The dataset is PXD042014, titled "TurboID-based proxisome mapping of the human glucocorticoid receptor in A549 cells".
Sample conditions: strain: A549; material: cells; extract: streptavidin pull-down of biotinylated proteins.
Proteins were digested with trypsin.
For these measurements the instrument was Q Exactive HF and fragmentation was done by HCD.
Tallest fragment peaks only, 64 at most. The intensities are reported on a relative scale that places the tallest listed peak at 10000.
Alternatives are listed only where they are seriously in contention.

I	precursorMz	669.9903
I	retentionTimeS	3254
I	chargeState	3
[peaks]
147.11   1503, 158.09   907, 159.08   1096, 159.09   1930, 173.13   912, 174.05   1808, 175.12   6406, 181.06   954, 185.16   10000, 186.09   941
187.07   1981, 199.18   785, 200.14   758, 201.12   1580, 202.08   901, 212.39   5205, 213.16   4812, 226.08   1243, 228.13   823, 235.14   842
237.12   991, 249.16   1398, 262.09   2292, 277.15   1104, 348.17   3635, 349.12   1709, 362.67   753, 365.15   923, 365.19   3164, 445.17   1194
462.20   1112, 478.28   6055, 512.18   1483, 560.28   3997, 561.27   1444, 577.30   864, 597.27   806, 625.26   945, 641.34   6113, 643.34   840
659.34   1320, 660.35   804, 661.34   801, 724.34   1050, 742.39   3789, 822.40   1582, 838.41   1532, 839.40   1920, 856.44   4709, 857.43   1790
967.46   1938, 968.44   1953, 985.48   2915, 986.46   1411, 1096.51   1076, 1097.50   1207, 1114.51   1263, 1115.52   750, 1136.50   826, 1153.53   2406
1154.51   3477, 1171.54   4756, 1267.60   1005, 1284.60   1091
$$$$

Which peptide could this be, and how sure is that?
VLYSNM(ox)LGEENTYLW(kyn)R
Conf.: 90%

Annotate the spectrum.
- y1-NH3, 158.09
- int GE-CO, 159.08
- Imm-W, 159.09
- y1, 175.12
- a2, 185.16
- int GE, 187.07
- int SN, 202.08
- b2, 213.16
- int LY-CO, 249.16
- int NM(ox), 262.09
- int LY, 277.15
- y2-NH3, 348.17
- int SNM(ox), 349.12
- int YSN, 365.15
- y2, 365.19
- int SNM(ox)L, 462.20
- y3, 478.28
- int YSNM(ox), 512.18
- b5-NH3, 560.28
- b5, 577.30
- y4, 641.34
- b6, 724.34
- y5, 742.39
- y6-H2O, 838.41
- y6-NH3, 839.40
- y6, 856.44
- y7-H2O, 967.46
- y7-NH3, 968.44
- y7, 985.48
- y8-H2O, 1096.51
- y8-NH3, 1097.50
- y8, 1114.51
- y9-H2O, 1153.53
- y9-NH3, 1154.51
- y9, 1171.54
- y10-NH3, 1267.60
- y10, 1284.60

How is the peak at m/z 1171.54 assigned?
m/z 1171.54 = y9; the last 9 residues (GEENTYLWR), charge 1+.

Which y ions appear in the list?
y1, y2, y3, y4, y5, y6, y7, y8, y9 and y10.